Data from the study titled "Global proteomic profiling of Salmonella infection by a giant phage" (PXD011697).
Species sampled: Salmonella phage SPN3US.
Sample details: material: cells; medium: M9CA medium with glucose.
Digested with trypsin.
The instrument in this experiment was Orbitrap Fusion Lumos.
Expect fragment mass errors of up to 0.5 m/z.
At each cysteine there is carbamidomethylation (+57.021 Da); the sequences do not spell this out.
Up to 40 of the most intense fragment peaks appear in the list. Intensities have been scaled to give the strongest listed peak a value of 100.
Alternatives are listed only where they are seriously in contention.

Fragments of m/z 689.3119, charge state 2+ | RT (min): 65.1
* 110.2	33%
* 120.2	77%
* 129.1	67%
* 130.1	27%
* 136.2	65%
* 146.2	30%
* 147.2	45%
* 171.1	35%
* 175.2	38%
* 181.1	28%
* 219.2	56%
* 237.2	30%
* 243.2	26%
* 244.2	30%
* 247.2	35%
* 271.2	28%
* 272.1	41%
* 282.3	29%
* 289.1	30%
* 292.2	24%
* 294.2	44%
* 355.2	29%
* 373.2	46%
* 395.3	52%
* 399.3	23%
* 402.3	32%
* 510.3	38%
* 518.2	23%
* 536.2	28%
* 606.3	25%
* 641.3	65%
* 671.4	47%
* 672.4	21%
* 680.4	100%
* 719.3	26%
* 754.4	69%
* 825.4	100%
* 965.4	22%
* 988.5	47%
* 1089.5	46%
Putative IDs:
  QCTYALMDTFK, 0.99
Mods: only the fixed ones | Precursor mass error: -0.9 ppm | Explained intensity: 64% | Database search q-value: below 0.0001 | Protein's organism: Salmonella phage | Precursor neutral mass: 1376.609 Da
Annotated peaks: F immonium = 120.2; y1-H2O = 129.1; Y immonium = 136.2; y1 = 147.2; b2-H2O = 271.2; b2-NH3 = 272.1; b2 = 289.1; y2 = 294.2; b3-NH3 = 373.2; y3 = 395.3; y4 = 510.3; b4-NH3 = 536.2; b5-H2O = 606.3; y5 = 641.3; prec-H2O++ = 680.4; b6-H2O = 719.3; y6 = 754.4; y7 = 825.4; b8-H2O = 965.4; y8 = 988.5; y9 = 1089.5